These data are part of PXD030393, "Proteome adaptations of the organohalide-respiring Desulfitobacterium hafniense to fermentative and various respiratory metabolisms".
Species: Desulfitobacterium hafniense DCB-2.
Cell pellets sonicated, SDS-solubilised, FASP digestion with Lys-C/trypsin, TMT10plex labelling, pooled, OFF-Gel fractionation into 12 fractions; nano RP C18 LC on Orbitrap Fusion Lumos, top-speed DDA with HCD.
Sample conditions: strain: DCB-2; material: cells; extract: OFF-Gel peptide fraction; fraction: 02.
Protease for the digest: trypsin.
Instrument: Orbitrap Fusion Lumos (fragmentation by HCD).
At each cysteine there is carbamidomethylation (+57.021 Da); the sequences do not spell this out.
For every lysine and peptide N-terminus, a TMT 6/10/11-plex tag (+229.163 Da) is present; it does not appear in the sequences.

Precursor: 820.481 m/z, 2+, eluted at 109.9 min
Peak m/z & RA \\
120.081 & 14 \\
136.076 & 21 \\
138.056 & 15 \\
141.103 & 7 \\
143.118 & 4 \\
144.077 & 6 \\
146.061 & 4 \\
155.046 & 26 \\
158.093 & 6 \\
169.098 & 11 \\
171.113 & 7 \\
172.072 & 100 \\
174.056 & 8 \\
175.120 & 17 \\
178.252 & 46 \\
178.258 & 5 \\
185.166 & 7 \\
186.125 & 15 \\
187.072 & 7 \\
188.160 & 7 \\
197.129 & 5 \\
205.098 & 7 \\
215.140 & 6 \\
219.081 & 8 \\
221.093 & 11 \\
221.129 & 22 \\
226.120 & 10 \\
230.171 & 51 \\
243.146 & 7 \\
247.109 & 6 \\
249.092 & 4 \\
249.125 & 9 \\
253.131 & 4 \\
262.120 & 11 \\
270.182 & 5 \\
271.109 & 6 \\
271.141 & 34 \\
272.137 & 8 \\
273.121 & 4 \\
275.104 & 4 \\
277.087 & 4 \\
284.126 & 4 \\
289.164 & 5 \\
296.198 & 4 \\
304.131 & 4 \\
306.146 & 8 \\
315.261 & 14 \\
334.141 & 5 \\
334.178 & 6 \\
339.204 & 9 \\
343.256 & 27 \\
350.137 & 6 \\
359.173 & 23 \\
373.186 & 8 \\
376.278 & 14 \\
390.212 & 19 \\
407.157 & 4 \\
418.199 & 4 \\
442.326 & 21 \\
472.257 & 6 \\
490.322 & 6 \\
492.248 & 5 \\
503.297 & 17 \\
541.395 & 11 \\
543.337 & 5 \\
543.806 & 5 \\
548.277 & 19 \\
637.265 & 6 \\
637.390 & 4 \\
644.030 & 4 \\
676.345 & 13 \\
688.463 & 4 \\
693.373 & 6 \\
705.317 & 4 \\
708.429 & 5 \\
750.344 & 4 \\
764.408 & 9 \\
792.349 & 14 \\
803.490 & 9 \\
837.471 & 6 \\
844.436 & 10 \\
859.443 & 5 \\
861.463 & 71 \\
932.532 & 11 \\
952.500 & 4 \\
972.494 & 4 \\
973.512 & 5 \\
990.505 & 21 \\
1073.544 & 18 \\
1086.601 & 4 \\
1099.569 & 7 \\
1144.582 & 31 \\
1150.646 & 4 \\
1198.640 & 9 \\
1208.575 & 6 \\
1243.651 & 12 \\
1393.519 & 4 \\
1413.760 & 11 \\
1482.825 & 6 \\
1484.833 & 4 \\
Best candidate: LVVFDEAFNK
Match confidence: 0.90
Modified residues: only the fixed ones
Chemical formula: C72[13C]8H124N14[15N]2O20
Intensity explained: 19%
Bonds covered: 9 of 9
Protein: Chromosome segregation ATPase-like protein (Dhaf_0670, B8FVU9)
Position in protein: 1030-1039
Protein's organism: Desulfitobacterium hafniense
Precursor neutral mass: 1638.947 Da
Residues whose order the peaks leave open: none
Fragment matches:
m/z 376.278: y1
m/z 490.322: y2
m/z 637.390: y3
m/z 708.429: y4
m/z 837.471: y5
m/z 952.500: y6
m/z 1099.569: y7
m/z 1198.640: y8
m/z 343.256: b1
m/z 442.326: b2
m/z 541.395: b3
m/z 688.463: b4
m/z 803.490: b5
m/z 932.532: b6
m/z 1150.646: b8
m/z 315.261: a1
m/z 120.081: Imm-F
m/z 230.171: whole tag